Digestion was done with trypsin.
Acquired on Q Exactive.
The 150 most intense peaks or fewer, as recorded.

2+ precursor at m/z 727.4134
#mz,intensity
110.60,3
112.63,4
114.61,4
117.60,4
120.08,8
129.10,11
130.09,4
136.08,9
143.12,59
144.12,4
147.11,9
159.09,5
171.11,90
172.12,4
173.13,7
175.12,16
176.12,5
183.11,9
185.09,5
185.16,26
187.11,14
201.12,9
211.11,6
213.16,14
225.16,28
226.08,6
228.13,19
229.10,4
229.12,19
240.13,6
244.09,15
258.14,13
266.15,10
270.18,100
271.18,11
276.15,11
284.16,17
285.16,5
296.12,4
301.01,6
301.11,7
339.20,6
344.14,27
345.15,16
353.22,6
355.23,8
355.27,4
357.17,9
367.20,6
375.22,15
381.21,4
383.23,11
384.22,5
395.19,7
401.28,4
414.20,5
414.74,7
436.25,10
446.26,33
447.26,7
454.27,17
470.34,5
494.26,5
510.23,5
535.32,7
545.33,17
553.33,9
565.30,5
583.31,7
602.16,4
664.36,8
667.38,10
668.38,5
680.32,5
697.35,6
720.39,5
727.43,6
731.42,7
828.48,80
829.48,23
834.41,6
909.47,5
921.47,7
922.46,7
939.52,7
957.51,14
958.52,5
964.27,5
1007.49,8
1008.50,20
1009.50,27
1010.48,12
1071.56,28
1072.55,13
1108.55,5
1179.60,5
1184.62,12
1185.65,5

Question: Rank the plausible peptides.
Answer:
#1 GIVLNEPSVVAVEK, confident

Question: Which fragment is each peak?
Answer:
129.10  y1-H2O+
130.09  y1-NH3+
143.12  a2+
144.12  a2+ M+1
147.11  y1+
171.11  b2+
172.12  b2+ M+1
185.09  int PS
185.16  int IV-CO
187.11  int SV
201.12  int VE-CO
211.11  int VE-H2O
213.16  int IV
226.08  int NE-H2O
228.13  int LN
229.12  int VE
244.09  int NE
258.14  y2-H2O+
266.15  int PSV-H2O
270.18  b3+
271.18  b3+ M+1
276.15  y2+
284.16  int PSV
357.17  int LNE
375.22  y3+
383.23  int PSVV
414.74  y8++
446.26  y4+
447.26  y4+ M+1
454.27  int PSVVA
545.33  y5+
553.33  int PSVVAV
731.42  y7+
828.48  y8+
829.48  y8+ M+1
1071.56  y10+